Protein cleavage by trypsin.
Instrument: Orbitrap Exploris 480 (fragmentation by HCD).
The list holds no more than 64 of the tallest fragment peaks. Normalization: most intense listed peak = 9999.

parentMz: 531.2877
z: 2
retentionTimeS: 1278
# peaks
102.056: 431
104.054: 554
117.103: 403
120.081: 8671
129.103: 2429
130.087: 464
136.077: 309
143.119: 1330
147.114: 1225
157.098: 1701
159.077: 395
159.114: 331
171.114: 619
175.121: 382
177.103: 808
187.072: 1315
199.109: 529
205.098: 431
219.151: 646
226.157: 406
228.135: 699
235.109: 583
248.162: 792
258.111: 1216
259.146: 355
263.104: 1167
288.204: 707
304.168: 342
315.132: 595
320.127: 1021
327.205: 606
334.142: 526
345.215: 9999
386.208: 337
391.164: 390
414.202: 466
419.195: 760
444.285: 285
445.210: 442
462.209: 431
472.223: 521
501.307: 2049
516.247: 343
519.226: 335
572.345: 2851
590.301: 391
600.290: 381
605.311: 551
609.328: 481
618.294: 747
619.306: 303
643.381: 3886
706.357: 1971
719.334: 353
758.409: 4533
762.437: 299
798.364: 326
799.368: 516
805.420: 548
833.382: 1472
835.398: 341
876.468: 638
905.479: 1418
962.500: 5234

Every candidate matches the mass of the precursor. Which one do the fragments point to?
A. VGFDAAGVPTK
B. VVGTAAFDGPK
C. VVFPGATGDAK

A. How many b and y ions does each candidate match? 14 for A, 2 for B and 3 for C.

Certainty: 0.99
Annotation:
mz,ion
147.114,y1
248.162,y2
345.215,y3
444.285,y4
501.307,y5
572.345,y6
643.381,y7
758.409,y8
905.479,y9
962.500,y10
157.098,b2
304.168,b3
419.195,b4
618.294,b7
130.087,y1-NH3
327.205,y3-H2O
472.223,b5-H2O
129.103,a2
590.301,a7
159.077,internal-DA-CO
171.114,internal-PT-CO
177.103,internal-GF-CO
187.072,internal-DA
199.109,internal-PT
205.098,internal-GF
228.135,internal-AGV
235.109,internal-FD-CO
258.111,internal-DAA
263.104,internal-FD
315.132,internal-DAAG
320.127,internal-GFD
334.142,internal-FDA
391.164,internal-GFDA
120.081,immonium F